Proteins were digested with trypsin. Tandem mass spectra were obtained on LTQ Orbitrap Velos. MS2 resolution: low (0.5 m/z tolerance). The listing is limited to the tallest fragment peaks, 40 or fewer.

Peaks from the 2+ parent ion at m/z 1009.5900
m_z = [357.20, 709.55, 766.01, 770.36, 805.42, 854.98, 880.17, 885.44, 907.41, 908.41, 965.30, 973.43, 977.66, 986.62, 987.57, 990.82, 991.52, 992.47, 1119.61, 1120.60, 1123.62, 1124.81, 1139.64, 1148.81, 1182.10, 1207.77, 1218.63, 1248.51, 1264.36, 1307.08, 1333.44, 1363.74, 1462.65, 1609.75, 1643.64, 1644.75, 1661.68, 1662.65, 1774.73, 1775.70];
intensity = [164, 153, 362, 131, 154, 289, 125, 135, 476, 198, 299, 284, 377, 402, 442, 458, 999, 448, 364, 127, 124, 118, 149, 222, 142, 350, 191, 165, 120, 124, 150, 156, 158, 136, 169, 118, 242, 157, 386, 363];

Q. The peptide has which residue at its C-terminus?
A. Lysine, written K.

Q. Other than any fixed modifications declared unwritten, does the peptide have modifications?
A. No, there is none to report.

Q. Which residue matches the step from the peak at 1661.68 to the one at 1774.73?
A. The spacing of 113.05 matches leucine or isoleucine (L/I), whose residue mass is 113.08.

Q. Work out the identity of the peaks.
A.
ion	m/z
y3 +LPK	357.20
y7	770.36
y8 +H	907.41
y10 +VL	1119.61
y11 +V	1218.63
y12 +D	1333.44
y13 +E	1462.65
y14 +F	1609.75
y14^2+	805.42
y15^2+ +V	854.98
b11	1248.51
b15	1661.68
b16 +L	1774.73
b15-H2O	1643.64
y8 13C	908.41
y10 13C	1120.60
b15 13C	1662.65
b16 13C	1775.70

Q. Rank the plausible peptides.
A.
* LPVVFEDVVLHQATILPK - near certain

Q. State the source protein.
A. Fatty acid synthase (FASN, P49327), residues 910 to 927.

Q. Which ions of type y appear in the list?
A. y3, y7, y8, y10, y11, y12, y13, y14 and y15.

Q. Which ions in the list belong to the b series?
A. b11, b15 and b16.